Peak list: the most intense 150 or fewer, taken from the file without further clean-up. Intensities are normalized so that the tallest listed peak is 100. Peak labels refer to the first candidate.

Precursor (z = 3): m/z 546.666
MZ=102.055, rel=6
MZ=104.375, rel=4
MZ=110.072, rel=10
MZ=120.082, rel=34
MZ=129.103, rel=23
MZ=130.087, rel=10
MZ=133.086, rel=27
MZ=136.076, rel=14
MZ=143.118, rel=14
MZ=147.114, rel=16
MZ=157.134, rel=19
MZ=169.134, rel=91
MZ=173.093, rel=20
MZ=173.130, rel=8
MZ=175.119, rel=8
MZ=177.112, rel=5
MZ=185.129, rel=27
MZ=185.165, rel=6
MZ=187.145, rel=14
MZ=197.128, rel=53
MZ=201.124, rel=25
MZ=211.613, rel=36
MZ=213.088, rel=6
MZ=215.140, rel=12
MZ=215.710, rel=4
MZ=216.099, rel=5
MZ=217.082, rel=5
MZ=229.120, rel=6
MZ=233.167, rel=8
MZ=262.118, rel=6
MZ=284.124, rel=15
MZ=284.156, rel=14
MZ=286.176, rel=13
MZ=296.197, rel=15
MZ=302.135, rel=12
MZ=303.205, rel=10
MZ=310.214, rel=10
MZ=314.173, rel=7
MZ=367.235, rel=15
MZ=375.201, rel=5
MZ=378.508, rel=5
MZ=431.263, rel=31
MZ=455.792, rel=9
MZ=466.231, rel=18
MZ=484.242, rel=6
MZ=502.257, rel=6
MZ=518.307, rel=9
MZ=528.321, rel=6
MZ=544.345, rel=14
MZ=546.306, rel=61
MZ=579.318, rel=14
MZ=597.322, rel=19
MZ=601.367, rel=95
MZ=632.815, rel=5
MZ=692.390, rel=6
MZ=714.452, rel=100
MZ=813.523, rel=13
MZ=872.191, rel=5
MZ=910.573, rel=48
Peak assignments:
y1 +K: 147.114
y3 +GV: 303.205
y5 +GA: 431.263
y6 +I: 544.345
y7 +G: 601.367
y8 +I: 714.452
y9 +V: 813.523
y10 +P: 910.573
y10^2: 455.792
b2 +IA: 185.129
b3 +E: 314.173
y1-H2O: 129.103
y1-NH3: 130.087
b6-H2O: 597.322
a2: 157.134
a3: 286.176
internal PV-CO: 169.134
internal LS-CO: 173.130
internal TL-CO: 187.145
internal PV: 197.128
internal LS: 201.124
internal TL: 215.140
internal AET-H2O: 284.124
internal AET: 302.135
internal IPV: 310.214
internal PVIG: 367.235
immonium E: 102.055
Peptide candidates: {"IAETLSIPVIGIGAGVK": "high"}
PTMs: none | Calculated mass: 1636.9764 Da | Share of listed intensity explained: 65% | Bonds covered: 10 of 16 | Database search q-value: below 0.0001 | Organism: Bacillus subtilis | Observed mass: 1636.976 Da | Residues the ladder does not order: I1-A2, T4-I7, G13-A14, G15-V16

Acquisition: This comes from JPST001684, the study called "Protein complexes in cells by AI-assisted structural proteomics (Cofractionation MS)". The biological source of the sample is Bacillus subtilis subsp. subtilis str. 168. Sample details: strain: 168. Digestion: trypsin. The instrument was Q Exactive.